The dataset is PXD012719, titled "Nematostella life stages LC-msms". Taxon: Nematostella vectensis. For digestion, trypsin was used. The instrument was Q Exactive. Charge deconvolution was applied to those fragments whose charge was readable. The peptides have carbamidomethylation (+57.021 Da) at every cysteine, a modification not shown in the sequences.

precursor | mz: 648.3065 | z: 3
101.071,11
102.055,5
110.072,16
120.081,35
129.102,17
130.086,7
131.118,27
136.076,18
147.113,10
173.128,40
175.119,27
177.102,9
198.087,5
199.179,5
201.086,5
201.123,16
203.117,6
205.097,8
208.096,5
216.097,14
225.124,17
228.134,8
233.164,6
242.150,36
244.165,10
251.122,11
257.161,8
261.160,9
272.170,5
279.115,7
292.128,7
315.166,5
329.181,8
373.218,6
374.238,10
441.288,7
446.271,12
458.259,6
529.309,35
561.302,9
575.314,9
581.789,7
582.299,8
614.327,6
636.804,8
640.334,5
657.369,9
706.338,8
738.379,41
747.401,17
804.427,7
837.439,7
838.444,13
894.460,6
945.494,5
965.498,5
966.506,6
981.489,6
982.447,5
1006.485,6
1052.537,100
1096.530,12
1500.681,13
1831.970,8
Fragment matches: imm Q 101.071; imm E 102.055; imm H 110.072; imm F 120.081; y(1) 175.119; b(3) 228.134; y(2) 272.170; y(6)^2+ 329.181; y(3) 373.218; y(5) 529.309; y(11)^2+ 636.804; y(6)-17 640.334; y(6) 657.369; y(7) 804.427; y(9) 1006.485; y(13) 1500.681
Plausible peptides:
- GGLNTPMHESDFQGVTPR: near certain
Formula: C82H127N25O28S
Theoretical neutral mass: 1941.9003 Da
Cleavages seen: 10 of 17
Protein match: Cell division cycle 5-related protein (cdc5l, A7SD85)
Species: Nematostella vectensis
Stretches of unproven order: G1-L3, N4-T5, P6-M7, H8-E9, S10-D11, G14-V15